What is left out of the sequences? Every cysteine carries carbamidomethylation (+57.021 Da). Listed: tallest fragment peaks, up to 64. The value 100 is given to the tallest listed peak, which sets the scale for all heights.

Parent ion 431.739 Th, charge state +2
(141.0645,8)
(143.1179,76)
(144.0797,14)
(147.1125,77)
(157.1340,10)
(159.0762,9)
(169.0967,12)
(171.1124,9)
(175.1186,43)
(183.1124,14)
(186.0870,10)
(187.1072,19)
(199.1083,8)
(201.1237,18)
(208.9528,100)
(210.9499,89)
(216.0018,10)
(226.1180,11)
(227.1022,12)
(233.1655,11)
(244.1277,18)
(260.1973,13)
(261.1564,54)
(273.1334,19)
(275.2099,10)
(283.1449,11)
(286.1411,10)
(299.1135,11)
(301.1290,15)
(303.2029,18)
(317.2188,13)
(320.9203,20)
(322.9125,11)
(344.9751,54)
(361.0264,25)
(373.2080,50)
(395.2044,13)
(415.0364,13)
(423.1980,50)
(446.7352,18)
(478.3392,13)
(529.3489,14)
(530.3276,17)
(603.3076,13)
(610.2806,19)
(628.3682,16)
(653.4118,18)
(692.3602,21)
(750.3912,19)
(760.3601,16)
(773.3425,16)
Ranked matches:
* GLM(ox)DIGIK, 95%
Mods: oxidation on M3 | Elemental formula: C37H67N9O12S | Monoisotopic mass: 861.4630 Da | Cleavages seen: 4 of 7 | Organism: Bdellovibrio bacteriovorus | Precursor neutral mass: 861.463 Da
Explained peaks: a2 143.1179, y1 147.1125, b2 171.1124, y2 260.1973, y3 317.2188, y6-64 628.3682, y6 692.3602

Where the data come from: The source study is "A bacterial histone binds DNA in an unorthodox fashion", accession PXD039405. Sample details: organism: Bdellovibrio bacteriovorus; material: cells; extract: whole cell extract; method: Q Exactive, HCD, 120 min gradient. The protein sample was treated with trypsin for digestion. The fragmentation method was HCD.